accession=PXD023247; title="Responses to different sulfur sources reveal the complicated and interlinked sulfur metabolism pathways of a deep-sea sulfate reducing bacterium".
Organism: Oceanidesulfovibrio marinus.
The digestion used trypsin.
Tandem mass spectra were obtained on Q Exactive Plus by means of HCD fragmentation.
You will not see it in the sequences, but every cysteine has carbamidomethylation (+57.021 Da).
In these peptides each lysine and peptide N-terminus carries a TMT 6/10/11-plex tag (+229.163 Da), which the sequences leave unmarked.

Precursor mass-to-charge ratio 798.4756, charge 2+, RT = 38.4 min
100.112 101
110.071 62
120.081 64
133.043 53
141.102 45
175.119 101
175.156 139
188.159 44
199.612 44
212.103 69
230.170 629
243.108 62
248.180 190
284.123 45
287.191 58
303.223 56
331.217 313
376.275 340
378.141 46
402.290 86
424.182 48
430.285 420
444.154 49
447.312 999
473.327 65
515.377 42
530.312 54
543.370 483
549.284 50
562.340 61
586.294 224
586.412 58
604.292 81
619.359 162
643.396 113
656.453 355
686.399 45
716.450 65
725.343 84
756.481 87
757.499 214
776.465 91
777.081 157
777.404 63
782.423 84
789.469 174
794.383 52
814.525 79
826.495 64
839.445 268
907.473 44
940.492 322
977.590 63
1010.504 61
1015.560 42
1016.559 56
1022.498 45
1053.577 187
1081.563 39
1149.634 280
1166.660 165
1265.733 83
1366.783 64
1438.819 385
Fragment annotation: y2 (447.31); whole tag (230.17); b3 (543.37); b2 (430.29); b4 (656.45); y1 (376.28); y7 (940.49); b1 (331.22); b9 (1149.63); y6 (839.45); b5 (757.50); y8 (1053.58); precursor-H2O^2+ (789.47); y9 (1166.66); y4 (619.36); a2 (402.29); y5 (782.42); y10 (1265.73); b6 (814.53); b7 (977.59); y3 (562.34); a1 (303.22); a3 (515.38)
Matches:
1. TVLLTGYGDAK - 0.99
Modified residues: only the fixed ones
Chemical formula: C67[13C]8H124N14[15N]2O21
Calculated monoisotopic mass: 1594.9336 Da
Share of listed intensity explained: 64%
Neutral mass: 1594.937 Da
Order not fixed by the main ion series: none